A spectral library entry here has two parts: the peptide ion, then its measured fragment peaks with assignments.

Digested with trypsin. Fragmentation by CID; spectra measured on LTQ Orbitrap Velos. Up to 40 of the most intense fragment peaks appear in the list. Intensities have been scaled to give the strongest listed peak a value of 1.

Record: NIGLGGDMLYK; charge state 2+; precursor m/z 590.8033
183.112: 0.021
200.139: 0.281 a_2
211.107: 0.036 b_2-NH3
228.133: 0.196 b_2
285.155: 0.182 b_3
298.211: 0.046
310.174: 0.054 y_2
327.237: 0.051
355.233: 0.041
370.244: 0.065 a_4
383.300: 0.033
398.238: 0.269 b_4
411.295: 0.056
434.196: 0.024
438.234: 0.030 b_5-NH3
455.260: 0.064 b_5
499.241: 0.034
520.580: 0.027
533.783: 0.064 y_10(2+)
538.773: 0.047
554.299: 0.022 y_4
572.802: 0.021
573.287: 0.054
574.282: 0.022
579.785: 0.025
580.309: 0.025
668.297: 0.040
726.345: 0.118 y_6
759.373: 0.043
771.306: 0.136
772.881: 0.026
783.367: 0.598 y_7
827.460: 0.131
871.433: 0.039 b_9
884.390: 0.046
896.452: 0.098 y_8
953.473: 1.000 y_9
997.470: 0.040
1034.497: 0.049 b_10
1076.540: 0.033
Chance of being right: 99%

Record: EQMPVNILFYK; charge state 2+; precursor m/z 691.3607
222.086: 0.020
240.097: 0.167 b_2-H2O
258.108: 0.041 b_2
295.139: 0.069
310.175: 0.202 y_2
311.171: 0.062 internal PVN
341.217: 0.020 internal NIL
343.142: 0.034
371.137: 0.375 b_3-H2O
389.148: 0.062 b_3
457.243: 0.462 y_3
468.193: 0.020 b_4-H2O
497.290: 0.396 y_8(2+)
539.262: 0.054
562.810: 0.219 y_9(2+)
567.257: 0.232 b_5-H2O
570.326: 0.353 y_4
577.792: 0.020
582.287: 0.025
645.355: 0.018
671.379: 0.019
672.356: 0.022
673.350: 0.037
673.842: 0.125
680.362: 0.028
683.411: 0.026 y_5
792.428: 0.019
794.383: 0.329 b_7-H2O
797.453: 0.267 y_6
810.491: 0.017
864.427: 0.017
896.516: 0.030 y_7
907.467: 0.292 b_8-H2O
925.480: 0.019 b_8
976.551: 0.019 y_8-NH3
993.573: 1.000 y_8
1040.575: 0.036
1054.537: 0.187 b_9-H2O
1124.614: 0.137 y_9
1217.599: 0.120 b_10-H2O
Chance of being right: 99%

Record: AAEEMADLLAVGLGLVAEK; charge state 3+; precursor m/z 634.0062
276.153: 0.055 y_2
288.203: 0.051
347.191: 0.285 y_3
443.275: 0.072 y_9(2+)
446.259: 0.278 y_4
467.224: 0.113
472.721: 0.068
508.240: 0.233
515.327: 0.049
557.775: 0.491
559.344: 0.219 y_5
580.304: 0.120
586.284: 0.419
586.984: 0.051
589.356: 0.058
616.365: 0.764 y_6
617.425: 1.000
623.811: 0.209
668.303: 0.086
671.337: 0.222
679.369: 0.057
715.344: 0.085
727.878: 0.255
729.454: 0.142 y_7
750.413: 0.049
777.411: 0.299
786.469: 0.517 y_8
803.379: 0.112
811.543: 0.125
812.932: 0.148
831.352: 0.063 b_8
836.434: 0.251
859.934: 0.057
863.417: 0.053
879.468: 0.103 y_17(2+)
885.542: 0.080 y_9
944.438: 0.145 b_9
1015.473: 0.235 b_10
1114.546: 0.093 b_11
1171.561: 0.157 b_12
Chance of being right: 99%

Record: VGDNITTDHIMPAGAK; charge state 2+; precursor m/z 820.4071
297.155: 0.059 internal PAGA
425.249: 0.076
443.260: 1.000 y_5
454.227: 0.157
471.256: 0.097 a_5
482.223: 0.122 b_5-NH3
499.250: 0.166 b_5
574.300: 0.609 y_6
582.289: 0.062 b_6-H2O
658.313: 0.091
673.356: 0.060
675.843: 0.063 y_13-H2O(2+)
676.340: 0.112 y_13-NH3(2+)
684.849: 0.607 y_13(2+)
687.386: 0.198 y_7
725.824: 0.064
742.362: 0.141 y_14(2+)
747.355: 0.075 b_15(2+)
770.873: 0.136 y_15(2+)
777.430: 0.169
780.354: 0.057
789.365: 0.113
798.367: 0.254 b_8-H2O
801.458: 0.128
802.384: 0.166
802.893: 0.225
804.428: 0.141
808.897: 0.344
939.470: 0.237 y_9
953.430: 0.179 b_9
964.419: 0.071
1040.519: 0.389 y_10
1066.515: 0.405 b_10
1123.559: 0.071 y_11-H2O
1141.566: 0.848 y_11
1179.548: 0.083 b_11-H2O
1180.542: 0.099 b_11-H2O+i
1197.555: 0.837 b_11
1365.641: 0.078 b_13
1493.710: 0.069 b_15
Chance of being right: 99%

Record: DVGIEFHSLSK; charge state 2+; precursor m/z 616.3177
187.107: 0.106 a_2
215.102: 0.064 b_2
234.144: 0.039 y_2
272.123: 0.189 b_3
306.158: 0.062
347.227: 0.026 y_3
357.212: 0.131 a_4
385.206: 0.109 b_4
434.260: 0.177 y_4
480.760: 0.094 y_8(2+)
500.266: 0.061 y_9-H2O(2+)
509.270: 1.000 y_9(2+)
511.257: 0.035
514.248: 0.091 b_5
534.779: 0.041
546.964: 0.078
547.298: 0.100
547.632: 0.046
558.265: 0.037
558.805: 0.466 y_10(2+)
563.798: 0.024
564.299: 0.031
571.317: 0.138 y_5
598.310: 0.038
598.800: 0.077
605.346: 0.025
607.316: 0.031 p-H2O(2+)
660.367: 0.029
661.312: 0.034 b_6
718.385: 0.264 y_6
798.374: 0.124 b_7
829.416: 0.048 y_7-H2O
847.427: 0.627 y_7
885.404: 0.029 b_8
924.461: 0.062
960.512: 0.036 y_8
980.485: 0.025 b_9-H2O
998.493: 0.075 b_9
1017.534: 0.265 y_9
1085.523: 0.047 b_10
Chance of being right: 99%